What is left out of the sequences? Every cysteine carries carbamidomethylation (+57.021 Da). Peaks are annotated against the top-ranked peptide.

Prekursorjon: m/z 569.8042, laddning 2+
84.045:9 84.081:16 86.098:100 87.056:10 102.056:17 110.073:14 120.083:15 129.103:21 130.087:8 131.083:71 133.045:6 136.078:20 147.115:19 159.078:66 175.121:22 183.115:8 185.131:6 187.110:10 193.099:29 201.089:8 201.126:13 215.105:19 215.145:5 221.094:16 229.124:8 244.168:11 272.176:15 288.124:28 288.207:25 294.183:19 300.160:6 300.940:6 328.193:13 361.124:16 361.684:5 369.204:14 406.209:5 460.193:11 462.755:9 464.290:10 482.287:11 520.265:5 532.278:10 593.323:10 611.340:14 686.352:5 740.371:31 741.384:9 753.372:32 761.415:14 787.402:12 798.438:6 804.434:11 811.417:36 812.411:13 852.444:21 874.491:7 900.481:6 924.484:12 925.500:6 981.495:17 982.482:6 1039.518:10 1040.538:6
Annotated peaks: y1 +R (175.121), y3 +GH (369.204), y4 +L (482.287), y5 +E (611.340), y6 +E (740.371), y7 +A (811.417), y7++ (406.209), y8 +L (924.484), y8++ (462.755), y9 +D (1039.518), y9++ (520.265), b2 +VD (215.105), b3 +L (328.193), y5-H2O (593.323), y6-H2O++ (361.684), a2 (187.110), int(DLA) (300.160), immonium E-H2O (84.045), immonium L/I (86.098), immonium E (102.056), immonium H (110.073)
Best match: VDLAEELGHR (99%)
PTMs: none; Elemental formula: C48H79N15O17; Theoretical neutral mass: 1137.5778 Da; Precursor mass error: +14.0 ppm; Backbone bonds with an ion: 8 of 9; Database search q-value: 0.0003; Protein: Cyclin-dependent kinase inhibitor 2A (CDKN2A, P42771); Protein positions: 115-124; Organism: Homo sapiens; Observed mass: 1137.594 Da; Termini: one end was not made by the enzyme

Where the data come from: Taxonomy: Homo sapiens. Sample details: strain: HK-2; material: cells. Peptides were produced with trypsin as the protease. Peptides were fragmented with HCD and the spectra were recorded on Q Exactive.